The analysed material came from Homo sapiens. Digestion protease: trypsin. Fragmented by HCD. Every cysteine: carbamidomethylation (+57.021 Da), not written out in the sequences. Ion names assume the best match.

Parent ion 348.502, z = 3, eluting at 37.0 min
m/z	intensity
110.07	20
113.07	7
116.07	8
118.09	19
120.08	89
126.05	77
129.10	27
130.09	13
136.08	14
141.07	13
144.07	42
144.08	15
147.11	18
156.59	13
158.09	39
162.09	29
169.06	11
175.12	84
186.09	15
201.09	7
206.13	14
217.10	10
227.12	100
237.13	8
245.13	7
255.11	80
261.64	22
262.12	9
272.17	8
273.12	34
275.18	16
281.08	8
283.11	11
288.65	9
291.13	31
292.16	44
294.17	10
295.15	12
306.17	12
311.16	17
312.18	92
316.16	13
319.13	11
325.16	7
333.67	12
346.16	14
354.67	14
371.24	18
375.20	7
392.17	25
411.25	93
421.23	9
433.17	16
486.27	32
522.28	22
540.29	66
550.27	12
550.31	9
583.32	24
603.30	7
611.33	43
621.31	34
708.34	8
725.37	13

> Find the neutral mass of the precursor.
Result 1042.484 Da; calc: (m/z − 1.00728) × 3.

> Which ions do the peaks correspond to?
411.25 (y3), 312.18 (y2), 120.08 (F immonium), 175.12 (y1), 540.29 (y4), 611.33 (y5), 144.07 (a1), 158.09 (y1-NH3), 291.13 (a2), 261.64 (y4-H2O^2+), 522.28 (y4-H2O), 110.07 (H immonium), 433.17 (b3), 186.09 (NA internal), 354.67 (y6-NH3^2+), 206.13 (y3^2+), 156.59 (y2^2+), 725.37 (y6), 306.17 (y5^2+), 295.15 (y2-NH3), 319.13 (b2), 294.17 (y2-H2O), 262.12 (FN internal), 708.34 (y6-NH3), 237.13 (VH internal), 201.09 (AE internal)

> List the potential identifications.
[Acetyl]-EFNAEVHR [99%]

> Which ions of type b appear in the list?
b2 and b3.

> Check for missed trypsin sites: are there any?
Count: 0.

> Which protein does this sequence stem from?
Large ribosomal subunit protein uL18 (RPL5, P46777), residues 189 to 196.